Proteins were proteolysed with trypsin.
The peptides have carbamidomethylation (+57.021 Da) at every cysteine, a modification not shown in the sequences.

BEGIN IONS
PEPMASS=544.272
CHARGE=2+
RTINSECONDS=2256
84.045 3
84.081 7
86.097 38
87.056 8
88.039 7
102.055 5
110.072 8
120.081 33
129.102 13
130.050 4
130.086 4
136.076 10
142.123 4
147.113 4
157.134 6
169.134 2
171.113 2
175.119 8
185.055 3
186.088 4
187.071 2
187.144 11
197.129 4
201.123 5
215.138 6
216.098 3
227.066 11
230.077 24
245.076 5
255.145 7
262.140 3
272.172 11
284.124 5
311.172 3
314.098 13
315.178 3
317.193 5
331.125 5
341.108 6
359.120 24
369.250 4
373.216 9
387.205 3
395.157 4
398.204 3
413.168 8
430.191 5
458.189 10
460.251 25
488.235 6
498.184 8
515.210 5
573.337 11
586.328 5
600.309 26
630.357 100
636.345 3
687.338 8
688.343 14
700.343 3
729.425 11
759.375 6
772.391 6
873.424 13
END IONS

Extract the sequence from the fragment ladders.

The 2+ precursor ion, m/z 544.272, has neutral mass 1086.529 Da.

Reading the y ions from the C-terminus, with water plus a proton (19.018) as the start:
y1 175.119: +156.101 = R
y2 272.172: +97.053 = P
y3 373.216: +101.044 = T
y4 460.251: +87.035 = S
y5 573.337: +113.086 = L/I
y6 630.357: +57.020 = G
y7 729.425: +99.068 = V
How far from the last y ion to MH+? 358.11 = a gap of unknown composition

Reading the b ions from the N-terminus, with a proton (1.007) as the start:
b1 130.050: +129.043 = tentatively E
b2 245.076: +115.026 = D
b3 359.120: +114.044 = N
b4 458.189: +99.069 = V
b5 515.210: +57.021 = G

Putting the steps together: [129.043 Da]DNVGLSTPR. This is not a full sequence. L stands for leucine or isoleucine, which have the same mass.

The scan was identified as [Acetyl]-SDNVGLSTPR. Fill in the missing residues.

Gap 129.043 -> [Acetyl]-S (129.043)
Its calculated mass is 1086.531 Da, and the precursor gives 1086.529.

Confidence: 99%
Peak annotations: 86.097 = imm. L/I; 87.056 = imm. N; 88.039 = imm. D; 102.055 = a1; 130.050 = b1; 171.113 = internal-GL; 175.119 = y1; 201.123 = internal-LS; 227.066 = b2-H2O; 230.077 = internal-DN; 245.076 = b2; 255.145 = y2-NH3; 272.172 = y2; 331.125 = a3; 341.108 = b3-H2O; 359.120 = b3; 373.216 = y3; 430.191 = a4; 458.189 = b4; 460.251 = y4; 498.184 = b5-NH3; 515.210 = b5; 573.337 = y5; 630.357 = y6; 729.425 = y7